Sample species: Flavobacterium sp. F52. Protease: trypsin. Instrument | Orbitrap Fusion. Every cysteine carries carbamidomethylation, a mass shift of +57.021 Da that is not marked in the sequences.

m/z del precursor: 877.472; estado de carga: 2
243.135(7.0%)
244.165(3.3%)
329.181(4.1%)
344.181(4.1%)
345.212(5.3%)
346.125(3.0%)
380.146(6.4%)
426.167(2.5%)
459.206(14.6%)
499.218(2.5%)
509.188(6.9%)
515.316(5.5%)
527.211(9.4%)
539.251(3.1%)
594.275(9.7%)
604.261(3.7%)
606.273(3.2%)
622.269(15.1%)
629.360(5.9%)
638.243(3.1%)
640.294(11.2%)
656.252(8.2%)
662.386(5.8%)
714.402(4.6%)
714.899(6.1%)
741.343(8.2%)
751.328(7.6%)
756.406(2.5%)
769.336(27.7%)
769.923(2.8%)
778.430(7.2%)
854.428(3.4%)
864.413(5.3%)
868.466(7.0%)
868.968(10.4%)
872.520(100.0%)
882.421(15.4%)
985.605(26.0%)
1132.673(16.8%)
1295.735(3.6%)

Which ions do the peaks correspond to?
244.165 (y(2)) | 345.212 (y(3)) | 515.316 (y(5)) | 662.386 (y(6)) | 872.520 (y(8)) | 985.605 (y(9)) | 1132.673 (y(10)) | 1295.735 (y(11)) | 756.406 (y(13) 2+) | 243.135 (b(2)) | 344.181 (b(3)) | 459.206 (b(4)) | 622.269 (b(5)) | 769.336 (b(6)) | 882.421 (b(7)) | 604.261 (b(5)-H2O) | 751.328 (b(6)-H2O) | 864.413 (b(7)-H2O) | 594.275 (a(5)) | 741.343 (a(6)) | 854.428 (a(7)) | 868.466 (p-H2O 2+) | 346.125 (internal ETD) | 380.146 (internal TDY) | 426.167 (internal DYF) | 509.188 (internal ETDY) | 527.211 (internal TDYF) | 539.251 (internal DYFI) | 629.360 (internal PLFGLT) | 868.968 (p-H2O 2+ isotope)

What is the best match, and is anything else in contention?
IETDYFIPLFGLTPK
ID confidence: very high, 99%